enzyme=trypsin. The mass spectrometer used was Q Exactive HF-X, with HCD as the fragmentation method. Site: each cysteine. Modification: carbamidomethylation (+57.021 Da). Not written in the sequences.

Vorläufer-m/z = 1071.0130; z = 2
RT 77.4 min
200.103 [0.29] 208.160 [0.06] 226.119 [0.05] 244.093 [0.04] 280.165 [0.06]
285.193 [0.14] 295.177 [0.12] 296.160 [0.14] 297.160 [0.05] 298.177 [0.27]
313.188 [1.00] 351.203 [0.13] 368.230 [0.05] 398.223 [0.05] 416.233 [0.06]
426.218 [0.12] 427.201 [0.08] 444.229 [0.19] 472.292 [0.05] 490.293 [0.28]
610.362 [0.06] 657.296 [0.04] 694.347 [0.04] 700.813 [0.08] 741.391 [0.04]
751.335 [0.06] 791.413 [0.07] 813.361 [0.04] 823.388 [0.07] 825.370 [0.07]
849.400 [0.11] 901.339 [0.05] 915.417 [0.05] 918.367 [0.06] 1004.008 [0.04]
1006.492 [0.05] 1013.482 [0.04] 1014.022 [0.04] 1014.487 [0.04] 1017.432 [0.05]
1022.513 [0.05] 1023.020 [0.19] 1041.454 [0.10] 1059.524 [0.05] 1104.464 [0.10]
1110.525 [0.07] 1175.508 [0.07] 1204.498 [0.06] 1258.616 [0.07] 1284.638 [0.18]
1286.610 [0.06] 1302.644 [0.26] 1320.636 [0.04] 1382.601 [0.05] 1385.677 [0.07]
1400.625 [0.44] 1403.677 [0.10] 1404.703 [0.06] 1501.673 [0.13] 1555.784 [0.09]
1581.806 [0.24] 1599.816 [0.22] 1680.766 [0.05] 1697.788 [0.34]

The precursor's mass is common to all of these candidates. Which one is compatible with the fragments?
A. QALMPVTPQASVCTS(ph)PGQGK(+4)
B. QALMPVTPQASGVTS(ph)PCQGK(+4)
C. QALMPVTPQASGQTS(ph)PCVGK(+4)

Option A, QALMPVTPQASVCTS(ph)PGQGK(+4).

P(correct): 95%
Peak assignments: 208.16 is y2+; 490.29 is y5+; 657.30 is y6+; 918.37 is y8+; 1017.43 is y9+; 1104.46 is y10+; 1175.51 is y11+; 1400.63 is y13+; 700.81 is y13++; 1501.67 is y14+; 751.34 is y14++; 1697.79 is y16+; 849.40 is y16++; 200.10 is b2+; 313.19 is b3+; 444.23 is b4+; 741.39 is b7+; 901.34 is y8-NH3+; 1006.49 is y10-H3PO4+; 1302.64 is y13-H3PO4+; 1382.60 is y13-H2O+; 1403.68 is y14-H3PO4+; 1599.82 is y16-H3PO4+; 1680.77 is y16-NH3+; 295.18 is b3-H2O+; 296.16 is b3-NH3+; 426.22 is b4-H2O+; 427.20 is b4-NH3+; 285.19 is a3+; 416.23 is a4+; 226.12 is PQ internal; 280.17 is PVT-H2O internal; 298.18 is PVT internal